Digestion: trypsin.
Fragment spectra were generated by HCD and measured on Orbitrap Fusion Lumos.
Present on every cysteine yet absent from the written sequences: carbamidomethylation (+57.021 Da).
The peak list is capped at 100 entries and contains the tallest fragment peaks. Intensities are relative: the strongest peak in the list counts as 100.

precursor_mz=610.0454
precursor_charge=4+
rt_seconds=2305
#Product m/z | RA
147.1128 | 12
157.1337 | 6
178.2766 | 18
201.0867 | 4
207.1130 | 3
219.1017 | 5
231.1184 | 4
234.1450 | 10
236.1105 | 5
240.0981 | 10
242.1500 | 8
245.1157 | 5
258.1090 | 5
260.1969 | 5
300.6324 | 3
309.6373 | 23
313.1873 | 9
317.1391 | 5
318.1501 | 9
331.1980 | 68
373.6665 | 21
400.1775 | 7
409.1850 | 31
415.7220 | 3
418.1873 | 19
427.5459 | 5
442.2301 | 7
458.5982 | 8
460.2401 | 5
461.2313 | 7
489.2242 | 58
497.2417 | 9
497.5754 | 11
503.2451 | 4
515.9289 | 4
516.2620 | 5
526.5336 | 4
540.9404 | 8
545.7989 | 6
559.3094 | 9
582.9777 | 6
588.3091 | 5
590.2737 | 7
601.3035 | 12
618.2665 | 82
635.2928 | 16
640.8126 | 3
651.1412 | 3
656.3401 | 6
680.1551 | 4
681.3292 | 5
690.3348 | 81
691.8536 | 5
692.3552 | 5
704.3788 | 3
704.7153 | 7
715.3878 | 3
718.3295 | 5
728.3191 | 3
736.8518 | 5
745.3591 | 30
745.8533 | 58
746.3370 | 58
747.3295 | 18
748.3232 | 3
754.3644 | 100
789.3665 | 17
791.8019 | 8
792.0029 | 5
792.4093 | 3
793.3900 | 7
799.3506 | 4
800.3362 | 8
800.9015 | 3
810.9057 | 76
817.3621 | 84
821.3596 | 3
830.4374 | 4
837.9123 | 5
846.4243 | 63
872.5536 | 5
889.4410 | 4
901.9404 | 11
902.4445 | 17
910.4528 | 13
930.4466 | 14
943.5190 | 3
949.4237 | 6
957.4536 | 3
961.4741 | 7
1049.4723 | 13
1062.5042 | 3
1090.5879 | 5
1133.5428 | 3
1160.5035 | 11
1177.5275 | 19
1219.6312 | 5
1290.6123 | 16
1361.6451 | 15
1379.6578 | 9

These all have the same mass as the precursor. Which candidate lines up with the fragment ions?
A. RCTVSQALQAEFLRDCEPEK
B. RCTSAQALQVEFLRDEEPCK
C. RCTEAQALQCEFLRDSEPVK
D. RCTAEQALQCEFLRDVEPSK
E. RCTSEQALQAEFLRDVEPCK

RCTAEQALQCEFLRDVEPSK, listed as D. The number of matched b and y ions is 3 for A, 3 for B, 25 for C, 29 for D and 5 for E.

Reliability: almost certain, 99%
Fragment assignments:
mz,ion
147.1128,y1
201.0867,b3-NH3(2+)
234.1450,y2
236.1105,b4-H2O(2+)
240.0981,int. EQ-H2O
242.1500,int. LQ
245.1157,b4(2+)
258.1090,int. EQ
300.6324,b5-H2O(2+)
309.6373,b5(2+)
313.1873,y3-H2O
317.1391,b2
331.1980,y3
373.6665,b6(2+)
400.1775,b3-H2O
409.1850,b7(2+)
415.7220,y7(2+)
418.1873,b3
442.2301,y4-H2O
460.2401,y4
461.2313,a4
489.2242,b4
503.2451,y12(3+)
540.9404,y13(3+)
545.7989,y9(2+)
559.3094,y5
590.2737,a5
618.2665,b5
681.3292,y11-H2O(2+)
690.3348,y11(2+)
728.3191,b6-H2O
745.3591,y12-H2O(2+)
745.8533,y12-NH3(2+)
754.3644,y12(2+)
789.3665,a7
799.3506,b7-H2O
800.3362,b7-NH3
810.9057,y13(2+)
817.3621,b7
830.4374,y7
837.9123,y14-NH3(2+)
846.4243,y14(2+)
901.9404,y15-NH3(2+)
902.4445,y15-NH3(2+)+i
910.4528,y15(2+)
930.4466,b8
943.5190,y8
1090.5879,y9
1219.6312,y10
1361.6451,y11-H2O
1379.6578,y11